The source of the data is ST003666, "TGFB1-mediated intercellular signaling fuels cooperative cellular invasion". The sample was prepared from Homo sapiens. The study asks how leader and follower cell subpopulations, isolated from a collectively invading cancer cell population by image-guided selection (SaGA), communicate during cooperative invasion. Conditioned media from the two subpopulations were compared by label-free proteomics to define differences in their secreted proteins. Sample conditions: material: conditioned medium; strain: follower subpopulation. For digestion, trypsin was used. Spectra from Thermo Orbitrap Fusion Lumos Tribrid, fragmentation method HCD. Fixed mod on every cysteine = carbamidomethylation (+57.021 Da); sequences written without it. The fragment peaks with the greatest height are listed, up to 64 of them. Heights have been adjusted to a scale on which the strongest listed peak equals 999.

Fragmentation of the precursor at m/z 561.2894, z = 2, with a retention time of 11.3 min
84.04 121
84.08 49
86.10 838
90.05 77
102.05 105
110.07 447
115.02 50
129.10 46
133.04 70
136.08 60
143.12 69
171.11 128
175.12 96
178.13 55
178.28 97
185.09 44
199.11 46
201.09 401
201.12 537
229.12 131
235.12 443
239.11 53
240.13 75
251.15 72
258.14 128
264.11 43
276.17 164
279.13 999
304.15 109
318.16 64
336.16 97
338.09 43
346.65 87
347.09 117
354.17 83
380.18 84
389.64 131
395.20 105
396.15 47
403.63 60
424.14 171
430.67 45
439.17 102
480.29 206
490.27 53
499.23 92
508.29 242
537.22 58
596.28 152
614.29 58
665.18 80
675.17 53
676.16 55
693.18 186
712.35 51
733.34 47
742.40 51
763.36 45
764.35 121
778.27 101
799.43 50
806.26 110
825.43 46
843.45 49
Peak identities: 86.10 (imm. L/I), 110.07 (imm. H), 136.08 (imm. Y), 143.12 (a2), 171.11 (b2), 199.11 (int(TP)), 201.12 (int(SL)), 235.12 (int(HP)), 239.11 (int(HT)), 240.13 (b3-H2O), 251.15 (int(LH)), 258.14 (b3), 279.13 (y2), 318.16 (int(PHT-H2O)), 336.16 (int(PHT)), 380.18 (y3), 395.20 (int(GSLH)), 480.29 (a5), 490.27 (b5-H2O), 499.23 (y4-H2O), 508.29 (b5), 596.28 (y5-H2O), 614.29 (y5), 733.34 (y6-H2O), 742.40 (b7), 825.43 (b8-H2O), 843.45 (b8)
Match: LGSLHPHTPY, 98%
PTMs: none
Formula: C52H76N14O14
Calculated monoisotopic mass: 1120.5665 Da
Mass error: -2.0 ppm
Explained intensity: 60%
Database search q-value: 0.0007
From protein: Tyrosine-protein kinase receptor UFO (AXL, P30530)
Neutral mass: 1120.564 Da
Order taken from the database: L1-G2, L4-H5, P6-H7, P9-Y10